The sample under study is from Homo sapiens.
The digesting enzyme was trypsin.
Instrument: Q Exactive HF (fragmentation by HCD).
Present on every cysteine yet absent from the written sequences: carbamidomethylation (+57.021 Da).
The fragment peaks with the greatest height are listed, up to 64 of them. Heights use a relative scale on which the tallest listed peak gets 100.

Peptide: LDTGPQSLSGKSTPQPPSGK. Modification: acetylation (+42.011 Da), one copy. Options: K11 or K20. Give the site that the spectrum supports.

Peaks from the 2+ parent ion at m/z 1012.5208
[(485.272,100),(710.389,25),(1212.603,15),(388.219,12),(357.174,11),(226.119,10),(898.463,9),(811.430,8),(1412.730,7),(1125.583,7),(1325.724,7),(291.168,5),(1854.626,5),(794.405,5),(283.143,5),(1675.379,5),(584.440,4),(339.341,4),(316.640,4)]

The peptide is LDTGPQSLSGK[+42.0106]STPQPPSGK; the site is K11. Looking at y(4) at 388.219, y(5) at 485.272 and y(7) at 710.389, the match is with K11, not with K20.

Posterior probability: 99%
What each peak is: 485.27 [y(5)]; 710.39 [y(7)]; 1212.60 [y(12)]; 388.22 [y(4)]; 226.12 [int. PQ]; 898.46 [y(9)]; 811.43 [y(8)]; 1412.73 [y(14)]; 1125.58 [y(11)]; 1325.72 [y(13)]; 291.17 [y(3)]; 794.41 [b(8)-H2O]